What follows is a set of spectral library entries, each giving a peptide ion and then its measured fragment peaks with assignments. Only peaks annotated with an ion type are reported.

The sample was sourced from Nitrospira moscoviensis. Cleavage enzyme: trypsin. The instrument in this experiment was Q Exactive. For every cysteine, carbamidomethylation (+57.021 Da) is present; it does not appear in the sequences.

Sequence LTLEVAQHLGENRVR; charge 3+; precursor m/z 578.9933
-----
  175.12=511 "y1"
  187.14=999 "a2"
  197.13=402 "b2-18"
  201.12=117 "internal-EV-28"
  215.14=771 "b2"
  225.12=50 "internal-LE-18"
  229.12=61 "internal-EV"
  243.13=349 "internal-LE"
  274.19=68 "y2"
  310.21=190 "b3-18"
  337.16=71 "internal-AQH"
  342.20=77 "internal-LEV"
  344.18=109 "internal-TLE"
  422.25=60 "y7^2+"
  457.27=51 "b4"
  482.26=63 "y8-17^2+"
  490.77=226 "y8^2+"
  523.29=51 "b10-17^2+"
  527.31=61 "y4-17"
  544.34=148 "y4"
  546.29=78 "y9-17^2+"
  554.80=148 "y9^2+"
  581.81=72 "y10-17^2+"
  590.32=678 "y10^2+"
  631.35=120 "y11-17^2+"
  639.86=747 "y11^2+"
  695.37=184 "y12-18^2+"
  695.87=212 "y12-17^2+"
  704.38=807 "y12^2+"
  713.37=216 "y6-17"
  730.40=128 "y6"
  752.41=117 "y13-17^2+"
  760.92=811 "y13^2+"
  802.94=107 "y14-17^2+"
  811.44=350 "y14^2+"
  811.94=395 "y14^2+ isotope"
  826.45=142 "y7-17"
  843.48=62 "y7"
  963.52=107 "y8-17"
  980.55=70 "y8"
  1045.57=97 "b10-17"
-----
Estimated probability: 0.99

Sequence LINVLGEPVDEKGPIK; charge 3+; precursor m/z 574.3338
-----
  129.10=999 "y1-18"
  130.09=219 "y1-17"
  147.11=360 "y1"
  199.18=959 "a2"
  227.18=282 "b2"
  300.15=117 "internal-LGE"
  327.20=175 "y6-18^2+"
  341.22=212 "b3"
  414.27=160 "y4"
  491.78=242 "y9^2+"
  547.29=157 "y10-18^2+"
  671.41=109 "y6"
  786.44=221 "y7"
  982.56=430 "y9"
  1168.62=168 "y11"
  1281.69=98 "y12"
-----
Estimated probability: 0.99

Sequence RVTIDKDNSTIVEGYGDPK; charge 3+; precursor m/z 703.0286
-----
  147.11=150 "y1"
  226.16=188 "y2-18"
  244.17=999 "y2"
  357.22=67 "b3"
  405.73=68 "b7-18^2+"
  414.73=69 "b7^2+"
  442.31=48 "a4"
  470.31=121 "b4"
  471.75=45 "b8^2+"
  556.79=46 "b10-18^2+"
  585.34=290 "b5"
  636.30=97 "y6"
  713.44=51 "b6"
  765.34=86 "y7"
  828.46=74 "b7"
  864.41=110 "y8"
  977.49=47 "y9"
-----
Estimated probability: 0.99